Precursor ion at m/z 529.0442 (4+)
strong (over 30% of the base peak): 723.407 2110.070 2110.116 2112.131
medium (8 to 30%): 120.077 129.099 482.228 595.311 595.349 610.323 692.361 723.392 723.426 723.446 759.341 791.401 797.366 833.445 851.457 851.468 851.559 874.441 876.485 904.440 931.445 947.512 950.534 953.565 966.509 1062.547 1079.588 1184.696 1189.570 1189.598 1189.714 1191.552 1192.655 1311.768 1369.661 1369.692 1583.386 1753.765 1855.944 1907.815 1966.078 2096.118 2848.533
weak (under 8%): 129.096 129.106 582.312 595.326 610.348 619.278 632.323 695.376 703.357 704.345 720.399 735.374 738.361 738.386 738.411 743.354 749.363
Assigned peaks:
- 595.326: y5
- 723.407: y6
- 851.468: y7
- 950.534: y8
- 1079.588: y9
- 1192.655: y10
- 791.401: y13++
- 582.312: b9++
- 833.445: y7-H2O
- 1062.547: y9-NH3
- 120.077: b2-H2O++
- 904.440: b7-NH3
Assignment: KQFKNFQIEVQKGRYSL, near certain
PTMs: none | Calculated mass: 2112.1480 Da | Precursor mass error: -0.1 ppm | Backbone bonds with an ion: 7 of 16 | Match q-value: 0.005 | Measured neutral mass: 2112.148 Da

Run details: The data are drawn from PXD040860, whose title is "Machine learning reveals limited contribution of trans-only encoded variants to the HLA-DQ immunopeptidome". Source organism: Homo sapiens. Sample details: run type: fraction series; strain: IHW09013; material: HLA-homozygous B lymphoblastoid cells; medium: RPMI with 15% fetal bovine serum and sodium pyruvate; extract: HLA-DQ-bound peptides (SPVL3 antibody affinity eluate); fraction: RP-HPLC fraction 21. Sample preparation did not include digestion with a protease. Instrument used: TripleTOF 5600.